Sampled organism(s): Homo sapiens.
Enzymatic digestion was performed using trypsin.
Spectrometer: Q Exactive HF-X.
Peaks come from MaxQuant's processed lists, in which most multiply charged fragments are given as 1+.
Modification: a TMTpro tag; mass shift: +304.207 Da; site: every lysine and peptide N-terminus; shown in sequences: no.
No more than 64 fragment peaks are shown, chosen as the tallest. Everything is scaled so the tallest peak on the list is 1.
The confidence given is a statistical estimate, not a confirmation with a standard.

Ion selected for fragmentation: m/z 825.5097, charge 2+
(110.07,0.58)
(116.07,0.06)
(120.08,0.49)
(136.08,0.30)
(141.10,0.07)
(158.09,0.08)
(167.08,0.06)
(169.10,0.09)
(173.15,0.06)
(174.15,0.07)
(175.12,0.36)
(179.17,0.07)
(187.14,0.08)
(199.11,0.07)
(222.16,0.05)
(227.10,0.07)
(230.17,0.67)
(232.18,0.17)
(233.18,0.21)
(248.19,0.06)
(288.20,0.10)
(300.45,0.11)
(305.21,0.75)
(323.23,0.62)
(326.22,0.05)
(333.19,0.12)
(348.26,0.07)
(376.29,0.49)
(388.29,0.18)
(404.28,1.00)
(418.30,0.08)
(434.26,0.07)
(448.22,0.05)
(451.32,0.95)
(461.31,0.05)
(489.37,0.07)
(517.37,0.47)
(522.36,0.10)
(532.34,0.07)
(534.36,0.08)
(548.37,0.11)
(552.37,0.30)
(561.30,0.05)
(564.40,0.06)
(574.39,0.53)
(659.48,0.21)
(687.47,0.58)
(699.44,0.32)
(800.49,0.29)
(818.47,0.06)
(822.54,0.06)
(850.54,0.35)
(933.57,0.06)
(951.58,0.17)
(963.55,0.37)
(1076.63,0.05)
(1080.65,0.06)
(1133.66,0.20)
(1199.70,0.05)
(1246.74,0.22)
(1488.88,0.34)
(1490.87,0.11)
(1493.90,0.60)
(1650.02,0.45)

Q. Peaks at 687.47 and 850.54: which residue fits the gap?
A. The spacing comes out at 163.07. That corresponds to tyrosine (Y), residue mass 163.06.

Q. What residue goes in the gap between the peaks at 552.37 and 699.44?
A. The gap comes to 147.07. The residue that fits is phenylalanine (F), residue mass 147.07.

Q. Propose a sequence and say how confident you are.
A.
1. VLGIYTFTK (0.99)

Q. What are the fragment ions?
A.
m/z 451.32: y1
m/z 552.37: y2
m/z 699.44: y3
m/z 800.49: y4
m/z 963.55: y5
m/z 1076.63: y6
m/z 1133.66: y7
m/z 1246.74: y8
m/z 404.28: b1
m/z 517.37: b2
m/z 574.39: b3
m/z 687.47: b4
m/z 850.54: b5
m/z 951.58: b6
m/z 1199.70: b8
m/z 534.36: y2-H2O
m/z 933.57: b6-H2O
m/z 1080.65: b7-H2O
m/z 376.29: a1
m/z 489.37: a2
m/z 659.48: a4
m/z 822.54: a5
m/z 1650.02: prec
m/z 120.08: immonium F
m/z 136.08: immonium Y
m/z 305.21: intact tag

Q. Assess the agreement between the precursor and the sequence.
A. The deviation from the calculated m/z of 825.5097 is 0.0 ppm.

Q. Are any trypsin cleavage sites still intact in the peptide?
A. Count: 0.

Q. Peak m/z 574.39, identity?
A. m/z 574.39 = b3; the first 3 residues (VLG), charge 1+.